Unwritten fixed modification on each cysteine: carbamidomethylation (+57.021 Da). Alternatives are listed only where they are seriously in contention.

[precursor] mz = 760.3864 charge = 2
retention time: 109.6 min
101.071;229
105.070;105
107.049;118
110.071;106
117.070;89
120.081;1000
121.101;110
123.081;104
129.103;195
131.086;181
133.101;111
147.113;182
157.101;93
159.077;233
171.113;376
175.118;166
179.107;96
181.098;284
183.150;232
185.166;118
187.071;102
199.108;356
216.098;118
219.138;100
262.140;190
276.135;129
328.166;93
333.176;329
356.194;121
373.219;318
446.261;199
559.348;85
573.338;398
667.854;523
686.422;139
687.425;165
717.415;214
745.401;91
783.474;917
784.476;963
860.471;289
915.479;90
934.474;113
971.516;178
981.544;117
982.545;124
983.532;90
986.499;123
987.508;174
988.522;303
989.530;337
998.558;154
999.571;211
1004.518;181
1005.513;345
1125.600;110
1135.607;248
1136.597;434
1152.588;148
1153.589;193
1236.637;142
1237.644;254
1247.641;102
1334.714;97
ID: DAPTFQE(me)SALIADK
Confidence in the match: 0.90
Mods: methylation on E7 | Explained intensity: 31% | Bond coverage: 11 of 13 | Source protein: ATP synthase subunit gamma, mitochondrial (ATP3, P38077) | Measured neutral mass: 1518.758 Da
Identified fragments:
101.071 imm. Q
120.081 imm. F
129.103 y1-H2O+
147.113 y1+
159.077 a2+
187.071 b2+
262.140 y2+
333.176 y3+
446.261 y4+
559.348 y5+
717.415 y7+
860.471 y8+
971.516 y9-NH3+
988.522 y9+
989.530 y9+ isotope
1135.607 y10+
1236.637 y11+

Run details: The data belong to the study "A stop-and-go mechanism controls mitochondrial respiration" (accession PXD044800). The sample was prepared from Saccharomyces cerevisiae. Experimental condition: material: mitochondria. enzyme=trypsin. Note that the instrument was Orbitrap Exploris 480.